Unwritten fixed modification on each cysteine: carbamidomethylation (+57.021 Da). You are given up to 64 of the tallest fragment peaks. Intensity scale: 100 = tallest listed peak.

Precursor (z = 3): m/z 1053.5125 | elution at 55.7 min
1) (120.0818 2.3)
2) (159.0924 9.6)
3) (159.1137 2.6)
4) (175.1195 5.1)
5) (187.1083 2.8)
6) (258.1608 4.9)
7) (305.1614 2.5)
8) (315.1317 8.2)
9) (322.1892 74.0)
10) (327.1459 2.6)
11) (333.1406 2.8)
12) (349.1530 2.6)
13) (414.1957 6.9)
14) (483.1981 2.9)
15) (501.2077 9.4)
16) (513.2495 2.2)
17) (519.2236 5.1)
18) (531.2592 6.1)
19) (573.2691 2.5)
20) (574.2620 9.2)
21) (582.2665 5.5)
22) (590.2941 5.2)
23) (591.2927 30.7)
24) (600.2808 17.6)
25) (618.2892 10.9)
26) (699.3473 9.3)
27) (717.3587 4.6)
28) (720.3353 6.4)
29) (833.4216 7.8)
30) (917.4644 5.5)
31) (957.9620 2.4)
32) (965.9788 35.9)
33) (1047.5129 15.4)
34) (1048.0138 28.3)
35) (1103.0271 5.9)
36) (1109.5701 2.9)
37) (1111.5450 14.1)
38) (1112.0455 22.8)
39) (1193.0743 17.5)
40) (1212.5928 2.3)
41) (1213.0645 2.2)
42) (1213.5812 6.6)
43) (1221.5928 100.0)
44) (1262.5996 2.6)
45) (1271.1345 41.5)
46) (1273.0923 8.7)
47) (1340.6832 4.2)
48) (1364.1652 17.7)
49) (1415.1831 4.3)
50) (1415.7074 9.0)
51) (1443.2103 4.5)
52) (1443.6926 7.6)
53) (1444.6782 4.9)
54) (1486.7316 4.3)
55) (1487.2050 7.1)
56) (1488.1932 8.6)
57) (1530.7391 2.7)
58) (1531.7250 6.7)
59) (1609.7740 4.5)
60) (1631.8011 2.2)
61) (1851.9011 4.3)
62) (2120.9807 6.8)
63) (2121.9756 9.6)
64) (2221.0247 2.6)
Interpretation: VSSGTWVGYQYPGYRGYQYLLEPGDFR (confidence 0.99)
Elemental formula: C148H204N36O42; Calculated mass: 3157.4934 Da; Explained intensity: 78%; Bonds covered: 16 of 26; Source protein: Beta-crystallin B1 (CRYBB1, P53674); Species: Homo sapiens; Observed mass: 3157.516 Da; Order taken from the database: V1-S2, G4-T5, G13-Q18, Y19-L20, P23-D25
Fragment ions: 120.0818 [immonium F], 159.0924 [immonium W], 159.1137 [a(2)], 175.1195 [y(1)], 187.1083 [b(2)], 305.1614 [y(2)-NH3], 322.1892 [y(2)], 333.1406 [internal SSGT], 349.1530 [internal GYQ], 414.1957 [b(5)-H2O], 573.2691 [y(5)-H2O], 574.2620 [y(5)-NH3], 590.2941 [a(6)], 591.2927 [y(5)], 600.2808 [b(6)-H2O], 618.2892 [b(6)], 699.3473 [b(7)-H2O], 717.3587 [b(7)], 720.3353 [y(6)], 833.4216 [y(7)], 917.4644 [y(15)++], 965.9788 [y(16)++], 1047.5129 [y(17)++], 1048.0138 [y(17)++ isotope], 1103.0271 [y(18)-NH3++], 1109.5701 [y(9)], 1111.5450 [y(18)++], 1112.0455 [y(18)++ isotope], 1193.0743 [y(19)++], 1212.5928 [y(20)-H2O++], 1213.0645 [y(20)-NH3++], 1221.5928 [y(20)++], 1262.5996 [y(21)-NH3++], 1271.1345 [y(21)++], 1364.1652 [y(22)++], 1443.2103 [y(24)++], 1486.7316 [y(25)++]

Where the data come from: The sample was obtained from Homo sapiens. Proteins were proteolysed with trypsin. Fragmentation type: HCD.